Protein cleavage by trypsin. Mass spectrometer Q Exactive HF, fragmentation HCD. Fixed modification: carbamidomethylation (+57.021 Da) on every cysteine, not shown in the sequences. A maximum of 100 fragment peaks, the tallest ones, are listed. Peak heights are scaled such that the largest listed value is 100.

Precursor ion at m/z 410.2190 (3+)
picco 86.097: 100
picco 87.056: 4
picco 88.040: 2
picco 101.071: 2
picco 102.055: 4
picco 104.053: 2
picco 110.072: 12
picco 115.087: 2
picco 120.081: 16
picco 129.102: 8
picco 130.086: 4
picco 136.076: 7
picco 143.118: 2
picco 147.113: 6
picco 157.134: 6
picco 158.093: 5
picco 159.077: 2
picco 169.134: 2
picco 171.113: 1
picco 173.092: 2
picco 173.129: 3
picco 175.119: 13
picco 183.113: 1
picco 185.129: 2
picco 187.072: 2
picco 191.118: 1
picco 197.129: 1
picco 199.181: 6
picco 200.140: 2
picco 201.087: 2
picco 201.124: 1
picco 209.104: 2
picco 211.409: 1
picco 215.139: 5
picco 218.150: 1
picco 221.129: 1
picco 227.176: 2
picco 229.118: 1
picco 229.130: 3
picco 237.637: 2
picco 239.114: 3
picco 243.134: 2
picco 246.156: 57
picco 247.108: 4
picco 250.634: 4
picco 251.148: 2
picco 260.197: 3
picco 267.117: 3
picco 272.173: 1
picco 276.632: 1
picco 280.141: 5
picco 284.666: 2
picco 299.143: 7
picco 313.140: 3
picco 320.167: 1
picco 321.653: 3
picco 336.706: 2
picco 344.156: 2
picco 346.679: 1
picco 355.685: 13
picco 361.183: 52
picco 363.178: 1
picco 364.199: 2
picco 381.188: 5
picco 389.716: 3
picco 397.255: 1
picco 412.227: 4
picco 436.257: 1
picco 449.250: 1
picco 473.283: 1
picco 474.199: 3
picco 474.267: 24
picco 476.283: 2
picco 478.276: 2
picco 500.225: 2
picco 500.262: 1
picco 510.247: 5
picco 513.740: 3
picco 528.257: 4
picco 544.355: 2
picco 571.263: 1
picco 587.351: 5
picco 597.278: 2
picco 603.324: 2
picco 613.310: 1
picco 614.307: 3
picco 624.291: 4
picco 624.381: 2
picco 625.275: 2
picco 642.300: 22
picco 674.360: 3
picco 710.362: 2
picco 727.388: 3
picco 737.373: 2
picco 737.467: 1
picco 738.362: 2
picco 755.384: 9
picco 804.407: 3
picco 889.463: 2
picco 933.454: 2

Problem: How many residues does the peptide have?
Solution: A total of 11 residues.

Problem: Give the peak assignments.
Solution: 86.097 immonium L/I, 246.156 y2, 361.183 y3, 474.267 y4, 642.300 b6, 120.081 immonium F, 175.119 y1, 110.072 immonium H, 755.384 b7, 199.181 int LL-28, 280.141 b3, 587.351 y5, 158.093 y1-17, 381.188 b4, 510.247 b5-18, 87.056 immonium N, 528.257 b5, 624.291 b6-18, 313.140 b6-17^2, 614.307 a6, 239.114 int HT, 229.130 y2-17, 321.653 b6^2, 727.388 a7, 344.156 y3-17, 737.373 b7-18, 237.637 y4^2, 738.362 b7-17, 115.087 a2, 625.275 b6-17, 227.176 int LL, 500.225 int HTFN, 159.077 int DA-28, 187.072 int DA, 88.040 immonium D, 209.104 int AH, 201.124 int LD-28, 363.178 b4-18, 229.118 int LD, 500.262 a5

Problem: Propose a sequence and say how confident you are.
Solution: AAHTFNLLDAR
Confidence: very strong

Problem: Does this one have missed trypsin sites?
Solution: None.

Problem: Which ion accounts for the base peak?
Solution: That peak, m/z 86.097, is immonium L/I: the immonium ion of leucine or isoleucine.

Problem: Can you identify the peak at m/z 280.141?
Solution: For m/z 280.141, the assignment is b3: the first 3 residues (AAH), charge 1+.